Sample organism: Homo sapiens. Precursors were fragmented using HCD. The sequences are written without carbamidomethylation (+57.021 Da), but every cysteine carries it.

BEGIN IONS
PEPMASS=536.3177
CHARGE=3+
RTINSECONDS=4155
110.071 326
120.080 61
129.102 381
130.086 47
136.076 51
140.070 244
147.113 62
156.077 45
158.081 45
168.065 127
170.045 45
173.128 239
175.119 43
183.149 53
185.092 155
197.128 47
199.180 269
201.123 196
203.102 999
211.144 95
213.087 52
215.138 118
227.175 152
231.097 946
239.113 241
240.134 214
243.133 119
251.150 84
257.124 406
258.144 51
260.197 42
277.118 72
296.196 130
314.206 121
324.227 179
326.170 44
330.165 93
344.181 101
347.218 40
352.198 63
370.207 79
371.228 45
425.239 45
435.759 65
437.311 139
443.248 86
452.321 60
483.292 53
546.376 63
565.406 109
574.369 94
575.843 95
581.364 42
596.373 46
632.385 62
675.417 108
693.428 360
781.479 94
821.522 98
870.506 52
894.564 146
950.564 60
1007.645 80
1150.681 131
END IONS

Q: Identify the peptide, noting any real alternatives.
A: TEILSLEKPLLLHT
Estimated confidence: almost certain, 99%
Next best: none

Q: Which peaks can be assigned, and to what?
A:
imm. H	110.071
internal LS-CO	173.128
internal PL-CO	183.149
internal IL-CO	199.180
internal LS	201.123
a2	203.102
internal PL	211.144
b2-H2O	213.087
internal EI-CO	215.138
internal IL	227.175
b2	231.097
y2-H2O	239.113
internal EK-H2O	240.134
internal EI	243.133
internal LH	251.150
y2	257.124
internal EK	258.144
internal ILS-H2O	296.196
internal ILS	314.206
internal PLL	324.227
b3-H2O	326.170
internal SLE	330.165
b3	344.181
y6^2	347.218
y3-H2O	352.198
y3	370.207
internal LEK	371.228
internal PLLL	437.311
internal EILS	443.248
internal KPLL	452.321
y4	483.292
internal PLLLH	574.369
y10^2	575.843
y5	596.373
y11^2	632.385
y6-H2O	675.417
y6	693.428
y7	821.522
y8	950.564
y10	1150.681

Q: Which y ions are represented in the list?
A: y2, y3, y4, y5, y6, y7, y8, y10 and y11.

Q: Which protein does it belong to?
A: NIF3-like protein 1 (NIF3L1, Q9GZT8), residues 235 to 248.

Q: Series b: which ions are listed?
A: b2 and b3.

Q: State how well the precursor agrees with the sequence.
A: The m/z should be 536.3187 in theory, so the error is -1.8 ppm.